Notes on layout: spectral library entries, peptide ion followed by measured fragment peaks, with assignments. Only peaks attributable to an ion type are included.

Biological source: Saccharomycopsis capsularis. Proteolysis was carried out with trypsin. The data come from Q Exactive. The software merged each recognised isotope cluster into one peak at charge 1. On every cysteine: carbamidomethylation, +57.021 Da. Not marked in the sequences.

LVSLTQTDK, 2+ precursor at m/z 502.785
m/z 129.102 (132) <y1-18>
m/z 130.086 (47) <y1-17>
m/z 147.113 (101) <y1>
m/z 173.128 (300) <internal-SL-28>
m/z 185.164 (999) <a2>
m/z 201.123 (123) <internal-SL>
m/z 212.102 (33) <internal-TQ-18>
m/z 213.158 (203) <b2>
m/z 230.113 (67) <internal-TQ>
m/z 262.141 (37) <y2>
m/z 300.189 (40) <b3>
m/z 363.184 (183) <y3>
m/z 473.235 (35) <y4-18>
m/z 474.216 (90) <y4-17>
m/z 491.243 (36) <y4>
m/z 592.287 (217) <y5>
m/z 792.402 (748) <y7>
Posterior probability: 99%